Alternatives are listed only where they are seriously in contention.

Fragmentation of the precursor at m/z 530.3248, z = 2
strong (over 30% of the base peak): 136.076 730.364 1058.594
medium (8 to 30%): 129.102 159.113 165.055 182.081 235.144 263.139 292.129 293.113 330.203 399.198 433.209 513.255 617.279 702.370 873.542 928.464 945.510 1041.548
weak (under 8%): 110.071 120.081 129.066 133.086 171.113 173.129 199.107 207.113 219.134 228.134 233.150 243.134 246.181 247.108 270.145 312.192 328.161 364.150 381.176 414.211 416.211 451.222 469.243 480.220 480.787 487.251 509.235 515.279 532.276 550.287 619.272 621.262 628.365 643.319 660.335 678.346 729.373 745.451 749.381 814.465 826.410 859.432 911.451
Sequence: SVKDGTILKV
How sure: 90%
Next best: nothing close
Elemental formula: C47H86N12O15; Theoretical neutral mass: 1058.6336 Da; Error: +1.4 ppm; Bonds covered: 4 of 9; Precursor neutral mass: 1058.635 Da; Residues the ladder does not order: S1-V2, D4-G5, T6-L8, K9-V10
What each peak is: [(159.11, "a2"), (246.18, "y2"), (469.24, "b5-H2O"), (487.25, "b5"), (745.45, "y7"), (814.47, "b8"), (873.54, "y8")]
Likely also present: VYTSVQAQY/2 at m/z 529.76, with y1 182.08, b2 263.14, y3 381.18, b4 451.22, y4 509.24, b5 550.29, b6 678.35, b7 749.38

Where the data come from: This sample is of Homo sapiens origin. Recorded for this sample: material: primary tumor tissue (colon); clinical group: colorectal adenocarcinoma; extract: HLA class I peptides (W6/32 immunoprecipitation). Protease digestion: not performed. The experiment used Orbitrap Ascend as its mass spectrometer.